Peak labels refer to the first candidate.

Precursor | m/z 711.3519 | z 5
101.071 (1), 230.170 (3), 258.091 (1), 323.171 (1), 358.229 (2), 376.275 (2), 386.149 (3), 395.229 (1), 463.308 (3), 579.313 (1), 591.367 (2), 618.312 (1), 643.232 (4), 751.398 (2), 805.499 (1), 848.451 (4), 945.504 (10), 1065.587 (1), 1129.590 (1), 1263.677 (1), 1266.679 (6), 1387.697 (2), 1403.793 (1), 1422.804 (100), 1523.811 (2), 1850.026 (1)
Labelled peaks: 101.071 immonium Q | 230.170 tag ion | 258.091 b2 | 323.171 internal PQP | 376.275 y1 | 386.149 b3 | 395.229 internal PPVT | 463.308 y2 | 579.313 internal PPVTPS | 591.367 y3 | 643.232 b5 | 751.398 y4 | 848.451 y5 | 945.504 y6 | 1129.590 y8 | 1523.811 y12
Proposed peptide: C[+57.0215]PQPC[+57.0215]PPQQC[+57.0215]QQK[+229.1629]YPPVTPSPPC[+57.0215]QSK[+229.1629] (probable)
Calculated monoisotopic mass: 3551.7188 Da; Error: +1.2 ppm; Share of listed intensity explained: 27%; Cleavages seen: 11 of 25; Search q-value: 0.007; From protein: Small proline-rich protein 2A (SPRR2A, P35326); Location: 41-66; Residues whose order the peaks leave open: C1-P2, P4-C5, P6-Y14, P15-T18, P19-S20

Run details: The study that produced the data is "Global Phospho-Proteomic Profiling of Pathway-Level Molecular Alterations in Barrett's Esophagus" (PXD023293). In terms of species, the sample is from Homo sapiens. Sample details: material: esophageal biopsy; multiplexed: Barrett's esophagus, paired adjacent normal and non-Barrett's control biopsies. Proteolytic enzyme: trypsin. The data come from Q Exactive HF-X. Processing: isotope clusters collapsed and converted to charge 1; other peaks left as measured.